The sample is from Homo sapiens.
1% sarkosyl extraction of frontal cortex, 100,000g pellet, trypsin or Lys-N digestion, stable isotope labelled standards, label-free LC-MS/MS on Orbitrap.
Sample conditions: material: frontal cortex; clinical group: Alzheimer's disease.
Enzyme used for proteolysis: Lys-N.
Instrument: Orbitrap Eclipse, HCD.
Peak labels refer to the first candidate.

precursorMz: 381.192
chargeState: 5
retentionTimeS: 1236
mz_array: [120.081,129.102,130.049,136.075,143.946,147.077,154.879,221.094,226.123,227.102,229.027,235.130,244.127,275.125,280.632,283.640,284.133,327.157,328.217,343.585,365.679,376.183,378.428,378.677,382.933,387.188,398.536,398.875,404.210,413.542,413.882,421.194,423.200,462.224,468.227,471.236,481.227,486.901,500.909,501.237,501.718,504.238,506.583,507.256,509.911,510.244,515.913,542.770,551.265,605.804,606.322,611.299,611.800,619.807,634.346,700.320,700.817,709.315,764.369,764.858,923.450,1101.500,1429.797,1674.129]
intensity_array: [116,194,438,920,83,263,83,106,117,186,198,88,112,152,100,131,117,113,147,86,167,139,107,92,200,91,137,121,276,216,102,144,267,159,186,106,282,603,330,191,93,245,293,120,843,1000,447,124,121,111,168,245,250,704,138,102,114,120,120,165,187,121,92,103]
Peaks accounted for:
* 147.077 = y1 +Q
* 244.127 = b2 +KD
* 468.227 = b4 +SH
* 387.188 = b7++ +HPA
* 619.807 = b11++
* 413.542 = b11+++
* 486.901 = b13+++ +YG
* 515.913 = b14+++ +S
* 130.049 = y1-NH3
* 226.123 = b2-H2O
* 227.102 = b2-NH3
* 378.677 = b7-NH3++
* 507.256 = b9-NH3++
* 542.770 = b10-NH3++
* 611.299 = b11-NH3++
* 764.369 = b14-H2O++
* 764.858 = b14-NH3++
* 136.075 = immonium Y
* 611.800 = b11-NH3++ isotope
Putative peptide: KDSHHPARTAHYGSLPQ
How sure: 90%
Alternative assignments: none
Modified residues: none
Molecular formula: C82H124N28O25
Theoretical neutral mass: 1900.9292 Da
Bond coverage: 7 of 16
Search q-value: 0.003
Protein match: Myelin basic protein (MBP, P02686)
Residues: 192-208
Observed mass: 1900.924 Da
Residues the ladder does not order: K1-D2, S3-H4, H5-A7, R8-H11, Y12-G13, L15-P16